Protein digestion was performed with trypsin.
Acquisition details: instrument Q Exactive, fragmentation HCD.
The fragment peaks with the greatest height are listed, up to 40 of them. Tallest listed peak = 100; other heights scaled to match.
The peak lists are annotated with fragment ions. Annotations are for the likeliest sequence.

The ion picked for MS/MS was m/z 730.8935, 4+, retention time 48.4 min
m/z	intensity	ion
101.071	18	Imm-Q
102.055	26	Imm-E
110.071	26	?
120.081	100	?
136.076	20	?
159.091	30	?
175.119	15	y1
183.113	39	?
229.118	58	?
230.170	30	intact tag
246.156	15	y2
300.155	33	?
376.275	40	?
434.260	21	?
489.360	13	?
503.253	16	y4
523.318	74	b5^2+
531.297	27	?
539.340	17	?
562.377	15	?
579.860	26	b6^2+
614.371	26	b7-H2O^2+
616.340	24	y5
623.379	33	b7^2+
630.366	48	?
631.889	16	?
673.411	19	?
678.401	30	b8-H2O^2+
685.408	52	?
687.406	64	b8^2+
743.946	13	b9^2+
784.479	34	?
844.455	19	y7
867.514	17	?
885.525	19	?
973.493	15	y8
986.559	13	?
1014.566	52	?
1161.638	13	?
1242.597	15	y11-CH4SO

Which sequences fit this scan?
(tmt)-K(tmt)LETDISQIQGEM(ox)EDIIQEAR
Confidence: 90%

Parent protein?
Myosin-1 (MYH1, P12882), residues 1733 to 1753.

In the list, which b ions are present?
b5, b6, b7, b8 and b9.